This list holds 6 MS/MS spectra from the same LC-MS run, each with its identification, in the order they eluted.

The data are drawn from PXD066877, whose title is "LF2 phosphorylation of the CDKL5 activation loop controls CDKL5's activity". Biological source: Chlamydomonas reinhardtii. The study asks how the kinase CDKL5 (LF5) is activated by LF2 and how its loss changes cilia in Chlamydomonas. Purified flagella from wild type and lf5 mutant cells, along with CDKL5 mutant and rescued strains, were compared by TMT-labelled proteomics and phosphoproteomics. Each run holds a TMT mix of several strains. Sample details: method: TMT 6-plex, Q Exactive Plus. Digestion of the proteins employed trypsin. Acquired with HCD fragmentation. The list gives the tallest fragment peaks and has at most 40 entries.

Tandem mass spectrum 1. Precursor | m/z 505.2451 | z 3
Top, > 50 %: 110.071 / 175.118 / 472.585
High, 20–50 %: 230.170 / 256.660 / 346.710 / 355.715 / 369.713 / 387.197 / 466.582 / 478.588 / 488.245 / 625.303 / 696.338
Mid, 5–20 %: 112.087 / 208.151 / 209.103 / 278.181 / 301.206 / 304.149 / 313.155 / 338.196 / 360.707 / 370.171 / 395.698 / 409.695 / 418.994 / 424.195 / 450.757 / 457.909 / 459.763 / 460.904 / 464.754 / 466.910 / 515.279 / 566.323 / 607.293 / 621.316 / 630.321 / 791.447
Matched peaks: Imm-H = 110.071, Imm-R-NH3 = 112.087, y1 = 175.118, AH internal = 209.103, whole tag = 230.170, b3-H3PO4²⁺ = 256.660, y5-H2O²⁺ = 304.149, y5²⁺ = 313.155, b5-H3PO4²⁺ = 360.707, y3-NH3 = 370.171, y3 = 387.197, b5²⁺ = 409.695, b7-H3PO4²⁺ = 464.754, p-H3PO4³⁺ = 472.585, y4 = 488.245, b8-H3PO4²⁺ = 515.279, y5-H2O = 607.293, b10-H3PO4²⁺ = 621.316, y5 = 625.303, y6 = 696.338, b6-H3PO4 = 791.447
Possible sequences:
* (+229.16)-RGS(+79.97)AHAHTPDR (high)
Formula: C56[13C]4H98N22[15N]O21P | Calculated mass: 1512.7150 Da | Precursor mass error: -1.0 ppm | Explained intensity: 65%

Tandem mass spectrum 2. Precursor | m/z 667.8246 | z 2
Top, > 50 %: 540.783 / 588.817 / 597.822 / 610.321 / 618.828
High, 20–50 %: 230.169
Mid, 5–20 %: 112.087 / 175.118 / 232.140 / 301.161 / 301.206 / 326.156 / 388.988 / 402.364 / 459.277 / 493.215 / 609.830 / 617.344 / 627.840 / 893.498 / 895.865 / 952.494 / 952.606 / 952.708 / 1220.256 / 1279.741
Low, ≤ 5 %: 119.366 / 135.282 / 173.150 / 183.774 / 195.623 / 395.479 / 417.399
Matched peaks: Imm-R-NH3 = 112.087, y1 = 175.118, whole tag = 230.169, y2 = 232.140, y3-H3PO4 = 301.161, b1 = 301.206, b3 = 459.277, b5 = 617.344, p-H3PO4²⁺ = 618.828
Possible sequences:
* (+229.16)-AGTGTYRS(+79.97)GR (fairly high)
Formula: C49[13C]4H89N17[15N]O20P | Calculated mass: 1333.6343 Da | Precursor mass error: +0.3 ppm | Explained intensity: 28%

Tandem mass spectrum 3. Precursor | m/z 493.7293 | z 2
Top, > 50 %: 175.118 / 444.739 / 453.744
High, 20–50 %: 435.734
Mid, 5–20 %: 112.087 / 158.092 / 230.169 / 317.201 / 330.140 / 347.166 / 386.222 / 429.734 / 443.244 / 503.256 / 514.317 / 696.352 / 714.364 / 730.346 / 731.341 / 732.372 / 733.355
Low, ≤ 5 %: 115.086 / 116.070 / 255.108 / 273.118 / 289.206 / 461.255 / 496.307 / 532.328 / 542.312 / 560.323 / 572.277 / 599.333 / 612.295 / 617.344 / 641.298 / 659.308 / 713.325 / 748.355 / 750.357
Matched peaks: Imm-R-NH3 = 112.087, y1-NH3 = 158.092, y1 = 175.118, whole tag = 230.169, y2-NH3 = 273.118, a1 = 289.206, b1 = 317.201, y3-NH3 = 330.140, y3 = 347.166, b2-H3PO4 = 386.222, b3-H3PO4 = 443.244, p-H3PO4²⁺ = 444.739, y5 = 503.256, b4-H3PO4 = 542.312, y6-H3PO4 = 572.277, b5-H3PO4 = 599.333, b6-H3PO4 = 714.364
Possible sequences:
* (+229.16)-SS(+79.97)GVGDR (high)
Formula: C33[13C]4H65N11[15N]O17P | Calculated mass: 985.4433 Da | Precursor mass error: +0.8 ppm | Explained intensity: 50%

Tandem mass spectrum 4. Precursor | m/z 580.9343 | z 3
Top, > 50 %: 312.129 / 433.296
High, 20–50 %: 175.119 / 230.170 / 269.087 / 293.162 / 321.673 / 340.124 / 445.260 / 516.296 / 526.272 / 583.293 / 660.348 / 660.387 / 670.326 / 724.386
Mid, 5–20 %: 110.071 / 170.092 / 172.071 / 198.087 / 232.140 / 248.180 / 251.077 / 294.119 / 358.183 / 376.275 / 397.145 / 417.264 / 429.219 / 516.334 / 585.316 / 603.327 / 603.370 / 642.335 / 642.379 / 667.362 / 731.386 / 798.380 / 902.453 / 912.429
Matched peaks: GGG internal = 172.071, y1 = 175.119, whole tag = 230.170, y2 = 232.140, y4-H3PO4 = 358.183, a3 = 417.264, y5-H3PO4 = 429.219, b3 = 445.260, b4 = 516.296, y6-H3PO4 = 526.272, y7-H3PO4 = 583.293, b5-H2O = 585.316, b5 = 603.327, b6-H2O = 642.335, b6 = 660.348, y8-H3PO4 = 670.326, b7 = 731.386, y10-H3PO4 = 798.380, b10 = 902.453, y12-H3PO4 = 912.429
Possible sequences:
* (+229.16)-GSAASGAGGGASGPAGS(+79.97)GR (high)
Formula: C62[13C]4H111N23[15N]O29P | Calculated mass: 1739.7791 Da | Precursor mass error: +1.1 ppm | Explained intensity: 45%

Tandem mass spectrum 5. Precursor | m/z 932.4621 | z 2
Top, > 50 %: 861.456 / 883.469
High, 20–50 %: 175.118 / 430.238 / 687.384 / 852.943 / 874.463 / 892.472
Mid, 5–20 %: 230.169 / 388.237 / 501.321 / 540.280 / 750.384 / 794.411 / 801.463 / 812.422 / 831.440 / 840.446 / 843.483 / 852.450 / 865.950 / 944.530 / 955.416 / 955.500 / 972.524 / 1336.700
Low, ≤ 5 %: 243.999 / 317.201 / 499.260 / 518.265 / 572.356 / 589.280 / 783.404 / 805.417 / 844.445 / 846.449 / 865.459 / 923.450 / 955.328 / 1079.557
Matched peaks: y1 = 175.118, whole tag = 230.169, b1 = 317.201, b2 = 388.237, y4 = 430.238, y5-H3PO4 = 499.260, b3 = 501.321, y10-H3PO4²⁺ = 540.280, b4 = 572.356, b5 = 687.384, y8-H3PO4 = 794.411, b6 = 843.483, p-H3PO4²⁺ = 883.469, p-H2O²⁺ = 923.450, a7 = 944.530, b7-NH3 = 955.500, b7 = 972.524, y10-H3PO4 = 1079.557, b11-H3PO4 = 1336.700
Possible sequences:
* (+229.16)-SALADREPPTS(+79.97)PSAR (fairly high)
Formula: C72[13C]4H128N22[15N]O29P | Calculated mass: 1862.9090 Da | Precursor mass error: +0.3 ppm | Explained intensity: 46%

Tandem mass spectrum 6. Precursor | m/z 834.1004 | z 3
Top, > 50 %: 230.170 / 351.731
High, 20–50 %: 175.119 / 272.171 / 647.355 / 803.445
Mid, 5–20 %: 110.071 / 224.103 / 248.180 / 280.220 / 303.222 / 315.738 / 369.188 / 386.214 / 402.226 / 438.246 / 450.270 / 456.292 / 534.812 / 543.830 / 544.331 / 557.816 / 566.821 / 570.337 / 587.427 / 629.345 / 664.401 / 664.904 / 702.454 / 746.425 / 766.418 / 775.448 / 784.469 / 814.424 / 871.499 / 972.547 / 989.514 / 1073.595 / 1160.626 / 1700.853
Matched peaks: y1 = 175.119, whole tag = 230.170, b2²⁺ = 351.731, b5-H3PO4²⁺ = 450.270, y4 = 456.292, b7-H3PO4²⁺ = 557.816, y5 = 570.337, b1 = 587.427, b2 = 702.454, y7 = 784.469, y8 = 871.499, y9 = 972.547, y10 = 1073.595, y11 = 1160.626, y17-H3PO4 = 1700.853
Possible sequences:
* (+229.16)-K(+229.16)DGAS(+79.97)TNQSTTSTLNPLAR (fairly high)
Formula: C95[13C]8H177N28[15N]2O39P | Calculated mass: 2499.2736 Da | Precursor mass error: +2.3 ppm | Explained intensity: 52%